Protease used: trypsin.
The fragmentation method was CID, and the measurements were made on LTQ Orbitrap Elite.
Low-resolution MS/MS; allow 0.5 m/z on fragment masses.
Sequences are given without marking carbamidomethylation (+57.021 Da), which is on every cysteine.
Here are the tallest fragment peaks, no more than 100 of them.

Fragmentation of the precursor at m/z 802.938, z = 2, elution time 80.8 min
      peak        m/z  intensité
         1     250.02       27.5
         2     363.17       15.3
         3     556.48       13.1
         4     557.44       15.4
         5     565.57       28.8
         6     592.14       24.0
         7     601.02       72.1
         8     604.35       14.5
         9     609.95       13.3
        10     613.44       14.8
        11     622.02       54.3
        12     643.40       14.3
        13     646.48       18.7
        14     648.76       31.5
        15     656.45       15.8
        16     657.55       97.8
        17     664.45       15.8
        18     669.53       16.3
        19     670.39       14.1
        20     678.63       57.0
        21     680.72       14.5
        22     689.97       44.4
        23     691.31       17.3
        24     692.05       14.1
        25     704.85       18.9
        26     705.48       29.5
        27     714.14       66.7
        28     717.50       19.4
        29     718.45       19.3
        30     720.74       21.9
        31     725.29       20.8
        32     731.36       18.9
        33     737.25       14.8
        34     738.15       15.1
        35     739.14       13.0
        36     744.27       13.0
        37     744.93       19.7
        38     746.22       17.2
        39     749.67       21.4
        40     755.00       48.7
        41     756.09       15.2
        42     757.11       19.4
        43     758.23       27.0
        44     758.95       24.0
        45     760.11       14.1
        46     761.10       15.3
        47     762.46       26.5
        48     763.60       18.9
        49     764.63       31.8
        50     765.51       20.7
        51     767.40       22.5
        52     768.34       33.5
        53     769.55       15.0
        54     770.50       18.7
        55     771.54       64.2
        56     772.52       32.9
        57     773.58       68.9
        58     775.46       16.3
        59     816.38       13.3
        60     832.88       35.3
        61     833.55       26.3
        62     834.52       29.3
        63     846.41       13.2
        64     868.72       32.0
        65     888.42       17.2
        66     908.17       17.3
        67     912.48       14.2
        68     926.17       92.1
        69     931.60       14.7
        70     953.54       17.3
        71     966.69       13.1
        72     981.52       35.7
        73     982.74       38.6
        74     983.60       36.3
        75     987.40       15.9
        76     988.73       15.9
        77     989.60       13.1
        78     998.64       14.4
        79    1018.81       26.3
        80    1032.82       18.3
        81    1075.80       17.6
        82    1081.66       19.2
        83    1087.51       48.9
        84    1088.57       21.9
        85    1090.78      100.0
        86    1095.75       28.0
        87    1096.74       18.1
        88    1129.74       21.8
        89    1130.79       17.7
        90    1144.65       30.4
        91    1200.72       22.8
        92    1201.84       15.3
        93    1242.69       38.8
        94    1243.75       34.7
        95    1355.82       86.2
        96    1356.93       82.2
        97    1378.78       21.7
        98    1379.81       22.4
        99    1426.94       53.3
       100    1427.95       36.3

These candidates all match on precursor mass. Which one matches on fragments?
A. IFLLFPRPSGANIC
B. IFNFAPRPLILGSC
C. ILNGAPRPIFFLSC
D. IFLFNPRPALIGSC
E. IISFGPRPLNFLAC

E
The counts of b and y ions that match are 6 for A, 7 for B, 8 for C, 6 for D and 20 for E.

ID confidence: high
Fragment matches:
250.02: y2
363.17: y3
622.02: b11²⁺
646.48: y11²⁺
678.63: b12²⁺
689.97: y12²⁺
714.14: b13²⁺
737.25: y6
771.54: b7
772.52: b7 13C
834.52: y7
868.72: b8
981.52: b9
1087.51: y9
1088.57: y9 13C
1095.75: b10
1096.74: b10 13C
1144.65: y10
1242.69: b11
1243.75: b11 13C
1355.82: b12
1356.93: b12 13C
1378.78: y12
1379.81: y12 13C
1426.94: b13
1427.95: b13 13C